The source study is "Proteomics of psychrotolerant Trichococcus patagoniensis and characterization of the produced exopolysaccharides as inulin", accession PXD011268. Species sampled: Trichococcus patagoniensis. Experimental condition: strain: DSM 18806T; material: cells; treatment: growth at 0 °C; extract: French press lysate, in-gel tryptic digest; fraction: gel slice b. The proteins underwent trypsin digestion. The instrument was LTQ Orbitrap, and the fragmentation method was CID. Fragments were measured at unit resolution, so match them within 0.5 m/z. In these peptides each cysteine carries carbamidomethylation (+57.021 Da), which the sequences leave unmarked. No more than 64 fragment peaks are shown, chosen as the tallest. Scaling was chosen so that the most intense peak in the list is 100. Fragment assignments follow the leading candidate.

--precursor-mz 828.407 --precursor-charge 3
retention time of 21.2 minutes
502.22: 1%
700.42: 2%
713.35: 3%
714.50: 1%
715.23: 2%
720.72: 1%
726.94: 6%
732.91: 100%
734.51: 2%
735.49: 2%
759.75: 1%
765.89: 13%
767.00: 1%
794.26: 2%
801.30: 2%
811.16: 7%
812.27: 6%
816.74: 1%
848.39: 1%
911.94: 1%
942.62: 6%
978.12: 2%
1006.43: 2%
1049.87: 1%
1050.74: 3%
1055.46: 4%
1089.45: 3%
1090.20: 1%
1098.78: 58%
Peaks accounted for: {"942.62": "y17++", "978.12": "y18++", "700.42": "y20+++", "1098.78": "y21++", "732.91": "y21+++", "765.89": "y22+++", "1055.46": "b21++", "1089.45": "y21-H2O++"}
Peptide candidates: {"GMVPSGASTGEHEAIELRDGDKAR": "90%"}
Elemental formula: C101H167N33O38S
Calculated monoisotopic mass: 2482.1870 Da
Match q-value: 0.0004
From protein: Enolase (eno, A0A2T5IN80)
Neutral mass: 2482.199 Da
Stretches of unproven order: G1-M2, S5-G6, S8-D21, K22-R24